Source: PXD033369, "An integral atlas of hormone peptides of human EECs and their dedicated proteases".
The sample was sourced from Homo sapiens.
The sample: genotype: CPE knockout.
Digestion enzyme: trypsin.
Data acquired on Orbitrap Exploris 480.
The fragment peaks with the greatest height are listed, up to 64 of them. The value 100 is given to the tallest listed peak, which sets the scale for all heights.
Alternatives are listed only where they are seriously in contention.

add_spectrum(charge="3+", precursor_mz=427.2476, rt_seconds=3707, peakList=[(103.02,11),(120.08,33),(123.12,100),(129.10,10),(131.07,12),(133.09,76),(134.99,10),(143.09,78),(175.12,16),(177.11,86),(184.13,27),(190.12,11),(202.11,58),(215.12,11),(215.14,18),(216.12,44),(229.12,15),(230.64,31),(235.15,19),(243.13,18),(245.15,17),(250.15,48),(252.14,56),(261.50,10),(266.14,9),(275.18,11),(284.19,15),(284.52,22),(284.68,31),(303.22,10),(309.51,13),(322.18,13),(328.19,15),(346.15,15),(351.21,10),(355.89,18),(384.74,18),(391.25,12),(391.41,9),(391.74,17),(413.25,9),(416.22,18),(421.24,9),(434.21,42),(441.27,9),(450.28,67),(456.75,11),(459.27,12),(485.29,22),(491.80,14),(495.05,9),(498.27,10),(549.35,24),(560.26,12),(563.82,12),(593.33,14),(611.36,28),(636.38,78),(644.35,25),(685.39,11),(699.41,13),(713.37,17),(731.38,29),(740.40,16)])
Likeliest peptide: unidentified
Observed mass: 1278.721 Da